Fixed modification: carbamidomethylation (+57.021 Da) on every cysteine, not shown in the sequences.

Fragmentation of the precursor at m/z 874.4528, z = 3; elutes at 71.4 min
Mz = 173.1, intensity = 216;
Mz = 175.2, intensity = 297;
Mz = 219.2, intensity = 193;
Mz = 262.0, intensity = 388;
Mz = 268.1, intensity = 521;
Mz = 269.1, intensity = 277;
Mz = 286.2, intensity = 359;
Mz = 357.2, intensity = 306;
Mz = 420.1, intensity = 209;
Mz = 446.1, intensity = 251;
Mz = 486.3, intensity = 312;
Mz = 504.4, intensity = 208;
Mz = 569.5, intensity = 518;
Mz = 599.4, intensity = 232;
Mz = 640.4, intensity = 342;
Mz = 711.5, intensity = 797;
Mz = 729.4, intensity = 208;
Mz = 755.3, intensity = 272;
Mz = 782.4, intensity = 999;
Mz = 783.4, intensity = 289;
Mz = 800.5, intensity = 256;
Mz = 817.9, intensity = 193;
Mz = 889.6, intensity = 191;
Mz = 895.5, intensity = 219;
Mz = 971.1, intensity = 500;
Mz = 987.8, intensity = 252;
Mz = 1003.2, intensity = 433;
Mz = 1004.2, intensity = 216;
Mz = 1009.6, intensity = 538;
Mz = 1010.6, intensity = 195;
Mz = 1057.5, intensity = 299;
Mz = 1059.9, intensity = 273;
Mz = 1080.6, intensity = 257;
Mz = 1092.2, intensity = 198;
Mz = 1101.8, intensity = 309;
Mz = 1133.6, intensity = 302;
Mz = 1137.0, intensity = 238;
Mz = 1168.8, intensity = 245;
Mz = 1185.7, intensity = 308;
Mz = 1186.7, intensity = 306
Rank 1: ATIAFLGLGHMGGPM[+15.9949]AANLAAAGHTVR, favoured, 75%; ATIAFLGLGHM[+15.9949]GGPMAANLAAAGHTVR, outside chance, 25%
The doubt is over which residue is modified.
Source protein: 3-hydroxyisobutyrate dehydrogenase (mmsB, A0QSJ0); Taxon: Mycolicibacterium smegmatis
Interpreted peaks, taking the likeliest candidate:
  175.2 y(1)+
  569.5 y(5)+
  640.4 y(6)+
  711.5 y(7)+
  782.4 y(8)+
  895.5 y(9)+
  1009.6 y(10)+
  1080.6 y(11)+
  755.3 y(16)++
  889.6 y(18)++
  1003.2 y(21)++
  1059.9 y(22)++
  1133.6 y(23)++
  1168.8 y(24)++
  173.1 b(2)+
  286.2 b(3)+
  357.2 b(4)+
  504.4 b(5)+
  486.3 b(5)-H2O+
  599.4 b(6)-H2O+
  783.4 y(8)+ M+1
  1010.6 y(10)+ M+1

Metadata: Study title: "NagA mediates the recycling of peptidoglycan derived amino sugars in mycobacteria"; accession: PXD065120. The sample was sourced from Mycolicibacterium smegmatis. Cells grown in 7H9 to OD600 0.8, lysed by lysozyme, bead-beating and sonication; proteins run briefly on SDS-PAGE, in-gel trypsin digestion; nanoLC on Orbitrap Fusion, HCD, label-free. Sample conditions: material: whole cells; medium: Middlebrook 7H9; time: mid-exponential phase (OD600 0.8); genotype: nagA deletion mutant. Protein digestion was performed with trypsin. Instrument | Orbitrap Fusion. Low-resolution MS/MS; allow 0.5 m/z on fragment masses.